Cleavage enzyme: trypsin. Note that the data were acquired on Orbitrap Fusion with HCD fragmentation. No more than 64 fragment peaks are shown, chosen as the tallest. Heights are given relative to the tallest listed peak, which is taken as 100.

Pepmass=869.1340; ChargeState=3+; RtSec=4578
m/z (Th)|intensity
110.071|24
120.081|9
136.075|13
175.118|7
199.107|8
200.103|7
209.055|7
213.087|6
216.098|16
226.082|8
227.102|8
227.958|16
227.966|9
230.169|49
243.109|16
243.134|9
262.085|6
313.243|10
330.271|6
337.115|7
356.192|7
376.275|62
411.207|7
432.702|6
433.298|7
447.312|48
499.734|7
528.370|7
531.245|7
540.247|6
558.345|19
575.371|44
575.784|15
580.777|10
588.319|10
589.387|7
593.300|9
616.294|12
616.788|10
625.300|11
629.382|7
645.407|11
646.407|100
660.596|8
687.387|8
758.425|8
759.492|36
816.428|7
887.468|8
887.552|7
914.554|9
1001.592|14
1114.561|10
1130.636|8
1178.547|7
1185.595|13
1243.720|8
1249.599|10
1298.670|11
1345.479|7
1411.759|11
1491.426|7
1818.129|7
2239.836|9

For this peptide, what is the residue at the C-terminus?
K (lysine).

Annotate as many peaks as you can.
376.275 y1 +K(+229.16), 447.312 y2 +A, 575.371 y3 +Q, 646.407 y4 +A, 759.492 y5 +L, 887.552 y6 +Q, 1001.592 y7 +N, 1130.636 y8 +E, 1243.720 y9 +L, 216.098 b2 +TN, 540.247 b7²⁺, 1178.547 b8 +V, 1249.599 b9 +A, 625.300 b9²⁺, 558.345 y3-NH3, 629.382 y4-NH3, 531.245 b7-H2O²⁺, 1114.561 b8-CH4SO, 580.777 b8-H2O²⁺, 1185.595 b9-CH4SO, 616.294 b9-H2O²⁺, 616.788 b9-NH3²⁺, 1298.670 b10-CH4SO, 1411.759 b11-CH4SO, 200.103 internal-AQ, 243.109 internal-NQ, 243.134 internal-LE, 262.085 internal-NM(+15.99), 356.192 internal-NQL, 528.370 internal-K(+229.16)VA, 588.319 internal-DDK(+229.16), 687.387 internal-DDK(+229.16)V, 230.169 cleaved tag

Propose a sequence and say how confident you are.
TNM(+15.99)EDDK(+229.16)VALLENQLAQAK(+229.16) (prob. 99%)

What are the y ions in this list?
y1, y2, y3, y4, y5, y6, y7, y8 and y9.

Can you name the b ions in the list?
b2, b7, b8 and b9.

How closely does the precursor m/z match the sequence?
The theoretical value, m/z 869.1351, yields a relative error of -1.3 ppm.

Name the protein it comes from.
MIP08601p (Tm1-RA, C1C3D3), residues 102 to 120; number of other genes with the same peptide: 1.